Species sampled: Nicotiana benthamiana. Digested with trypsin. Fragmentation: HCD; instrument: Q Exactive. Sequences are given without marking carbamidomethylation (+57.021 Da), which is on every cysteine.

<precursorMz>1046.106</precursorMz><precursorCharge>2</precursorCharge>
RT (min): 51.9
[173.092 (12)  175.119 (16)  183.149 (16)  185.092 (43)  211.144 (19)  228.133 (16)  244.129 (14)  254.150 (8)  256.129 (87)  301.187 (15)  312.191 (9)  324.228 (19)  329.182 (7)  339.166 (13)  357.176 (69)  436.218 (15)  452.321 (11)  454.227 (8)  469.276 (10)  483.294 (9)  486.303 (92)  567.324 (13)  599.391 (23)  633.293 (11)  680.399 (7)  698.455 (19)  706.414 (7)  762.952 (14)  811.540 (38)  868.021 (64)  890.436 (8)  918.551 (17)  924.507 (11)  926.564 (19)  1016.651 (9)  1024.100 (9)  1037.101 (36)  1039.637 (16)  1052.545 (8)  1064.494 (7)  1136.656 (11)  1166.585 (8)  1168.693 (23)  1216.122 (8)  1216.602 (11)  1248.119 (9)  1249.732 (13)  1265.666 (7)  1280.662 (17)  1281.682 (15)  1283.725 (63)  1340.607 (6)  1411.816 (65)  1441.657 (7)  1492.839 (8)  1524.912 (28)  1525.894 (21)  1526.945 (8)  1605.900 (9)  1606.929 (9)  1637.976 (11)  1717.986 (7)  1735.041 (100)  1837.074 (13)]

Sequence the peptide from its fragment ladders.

The precursor at m/z 1046.106 with charge 2+ has a neutral mass of 2090.197 Da.

y ions read from the C-terminal end; the starting point is water plus a proton (19.018):
y1 175.119: +156.101 = R
y(n) 486.303: +311.184 = an unassigned stretch
y(n) 599.391: +113.088 = L/I
y(n) 698.455: +99.064 = V
y(n) 811.540: +113.085 = L/I
y(n) 926.564: +115.024 = D
y(n) 1039.637: +113.073 = L/I
y(n) 1168.693: +129.056 = E
y(n) 1283.725: +115.032 = D
y(n) 1411.816: +128.091 = K
y(n) 1524.912: +113.096 = L/I
y(n) 1637.976: +113.064 = L/I
y(n) 1735.041: +97.065 = P
The whole peptide (MH+) lies 356.16 above the last y ion, matching an unassigned stretch

b ions: N-terminus first, starting mass one proton (1.007):
b2 185.092: +184.085 = possibly P + S (order not shown)
b3 256.129: +71.037 = A
b4 357.176: +101.047 = T
b5 454.227: +97.051 = P
b6 567.324: +113.097 = L/I
b7 680.399: +113.075 = L/I
b(n) 1052.545: +372.146 = possibly W + W
b(n) 1280.662: +228.117 = possibly D + L/I, or E + V (order not shown)
b(n) 1605.900: +325.238 = an unassigned stretch

Together the steps give (184.085 Da)ATPLLKDELDLVL(311.184 Da)R, with each open stretch written as its mass. Any L could be I.

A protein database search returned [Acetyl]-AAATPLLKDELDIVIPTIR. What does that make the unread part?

Gap 184.085 -> [Acetyl]-AA (184.085)
Gap 311.184 -> PTI (311.185)
Its calculated mass is 2090.199 Da, and the precursor gives 2090.197.

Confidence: firm
Fragment annotation:
1735.041	y15
486.303	y4
256.129	b3
357.176	b4
1411.816	y12
868.021	y15 2+
1283.725	y11
185.092	b2
811.540	y7
1037.101	precursor-H2O 2+
1524.912	y13
599.391	y5
1168.693	y10
926.564	y8
211.144	internal-PL
698.455	y6
324.228	internal-PLL
1280.662	b12
918.551	y16 2+
1039.637	y9
183.149	internal-PL-CO
175.119	y1
228.133	a3
436.218	b5-H2O
244.129	internal-KD
762.952	y13 2+
567.324	b6
339.166	b4-H2O
173.092	internal-AT
452.321	internal-PLLK
1637.976	y14
469.276	y4-NH3
312.191	internal-TPL
1605.900	b15
1492.839	b14
1052.545	b10
454.227	b5
1717.986	y15-NH3
329.182	a4
706.414	y12 2+
680.399	b7